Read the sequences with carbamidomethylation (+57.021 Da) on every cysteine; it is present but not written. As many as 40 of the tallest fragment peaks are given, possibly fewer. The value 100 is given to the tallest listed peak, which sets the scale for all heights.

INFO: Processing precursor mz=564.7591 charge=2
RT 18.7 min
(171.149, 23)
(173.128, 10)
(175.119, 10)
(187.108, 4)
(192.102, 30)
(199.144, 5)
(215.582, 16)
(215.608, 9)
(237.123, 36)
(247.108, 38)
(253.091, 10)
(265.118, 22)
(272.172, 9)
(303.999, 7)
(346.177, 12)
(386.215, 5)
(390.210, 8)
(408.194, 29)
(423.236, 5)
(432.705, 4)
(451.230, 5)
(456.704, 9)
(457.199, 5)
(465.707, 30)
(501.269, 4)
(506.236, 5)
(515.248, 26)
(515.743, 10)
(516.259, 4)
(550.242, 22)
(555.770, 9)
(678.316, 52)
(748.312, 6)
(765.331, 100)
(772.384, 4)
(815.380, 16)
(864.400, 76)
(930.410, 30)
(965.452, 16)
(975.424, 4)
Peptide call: YTVSQCSQR
Est. probability: 0.99
Mods: only the fixed ones | Theoretical neutral mass: 1127.5030 Da | From protein: ferroxidase (CP, A0AAA9T0U0) | Residues: 703-711 | Precursor neutral mass: 1127.504 Da | Stretches of unproven order: S4-Q5, S7-Q8
Ion assignments: 175.119 (y1), 187.108 (VS internal), 237.123 (a2), 247.108 (b2-H2O), 265.118 (b2), 346.177 (b3-H2O), 390.210 (y3), 432.705 (y7++), 550.242 (y4), 748.312 (y6-NH3), 765.331 (y6), 864.400 (y7), 965.452 (y8)
Likely co-fragmented peptide: VVDHYENPR/2 at m/z 564.78, with 199.144 (b2), 272.172 (y2), 386.215 (y3), 451.230 (b4), 815.380 (y6), 930.410 (y7)

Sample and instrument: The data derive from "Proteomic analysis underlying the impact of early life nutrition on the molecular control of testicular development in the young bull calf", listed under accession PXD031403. Derived from Bos taurus. Experimental condition: material: testes parenchyma. Proteins were subjected to digestion with trypsin. The peptide ions were fragmented by HCD; the mass spectrometer was Q Exactive.